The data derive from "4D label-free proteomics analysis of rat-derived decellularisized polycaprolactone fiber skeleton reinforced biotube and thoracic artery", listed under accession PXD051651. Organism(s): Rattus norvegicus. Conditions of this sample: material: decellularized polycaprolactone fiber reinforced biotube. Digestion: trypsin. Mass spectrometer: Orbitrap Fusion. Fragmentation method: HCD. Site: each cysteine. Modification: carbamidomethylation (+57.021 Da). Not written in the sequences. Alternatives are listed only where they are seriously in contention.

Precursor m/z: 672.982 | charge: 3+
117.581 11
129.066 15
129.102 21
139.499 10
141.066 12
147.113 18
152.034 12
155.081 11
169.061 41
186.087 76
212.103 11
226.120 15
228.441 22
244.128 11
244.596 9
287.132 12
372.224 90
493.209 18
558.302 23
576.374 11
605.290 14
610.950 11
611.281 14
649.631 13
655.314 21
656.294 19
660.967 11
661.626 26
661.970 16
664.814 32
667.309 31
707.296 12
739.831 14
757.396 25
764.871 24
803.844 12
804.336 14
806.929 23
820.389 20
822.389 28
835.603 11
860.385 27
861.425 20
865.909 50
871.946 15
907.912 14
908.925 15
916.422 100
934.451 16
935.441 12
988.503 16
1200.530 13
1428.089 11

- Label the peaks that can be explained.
  y16 2+ 916.422, b2 186.087, y15 2+ 865.909, b2-NH3 169.061, y11 2+ 664.814, p-NH3 3+ 667.309, y14 2+ 822.389, y13 2+ 764.871, y1-H2O 129.102, y7 820.389, y11-NH3 2+ 656.294, y1 147.113, y4 493.209, y16-NH3 2+ 907.912, y10 1200.530, b3 287.132, y6 707.296, y2-H2O 244.128

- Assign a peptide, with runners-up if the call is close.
  #1 GQTSDSLKEHNLDVCADK | 99%